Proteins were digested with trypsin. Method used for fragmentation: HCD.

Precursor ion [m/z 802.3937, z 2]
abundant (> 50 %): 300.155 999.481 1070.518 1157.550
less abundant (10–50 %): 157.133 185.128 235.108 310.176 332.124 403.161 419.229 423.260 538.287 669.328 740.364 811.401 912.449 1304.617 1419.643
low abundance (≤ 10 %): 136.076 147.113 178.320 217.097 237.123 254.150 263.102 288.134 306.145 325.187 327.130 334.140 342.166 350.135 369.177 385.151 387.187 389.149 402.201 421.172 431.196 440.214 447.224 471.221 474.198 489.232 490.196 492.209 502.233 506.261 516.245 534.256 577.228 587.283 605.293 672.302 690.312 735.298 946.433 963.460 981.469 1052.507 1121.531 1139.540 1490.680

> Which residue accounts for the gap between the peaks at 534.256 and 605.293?
Observed 71.037, residue mass 71.037, matched to alanine (A).

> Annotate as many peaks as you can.
y1 +K at 147.113; y2 +Y at 310.176; y3 +L at 423.260; y4 +D at 538.287; y5 +M at 669.328; y6 +A at 740.364; y7 +A at 811.401; y8 +T at 912.449; y9 +S at 999.481; y10 +A at 1070.518; y11 +S at 1157.550; y12 +F at 1304.617; y13 +D at 1419.643; y14 +A at 1490.680; b2 +LA at 185.128; b3 +D at 300.155; b4 +F at 447.224; b5 +S at 534.256; b6 +A at 605.293; y9-H2O at 981.469; y10-H2O at 1052.507; y11-H2O at 1139.540; b5-H2O at 516.245; b6-H2O at 587.283; a2 at 157.133; a4 at 419.229; a5 at 506.261; internal FS-H2O at 217.097; internal FS at 235.108; internal DF at 263.102; internal FSA-H2O at 288.134; internal FSA at 306.145; internal DFS-H2O at 332.124; internal ADF at 334.140; internal DFS at 350.135; internal AAMD at 389.149; internal ADFS at 421.172; internal AMDL at 431.196; Imm-Y at 136.076

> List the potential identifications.
LADFSASTAAMDLYK - highly likely

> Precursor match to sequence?
Referenced to the computed m/z of 802.3873, the error is +8.0 ppm.

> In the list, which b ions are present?
b2, b3, b4, b5 and b6.

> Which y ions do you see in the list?
y1, y2, y3, y4, y5, y6, y7, y8, y9, y10, y11, y12, y13 and y14.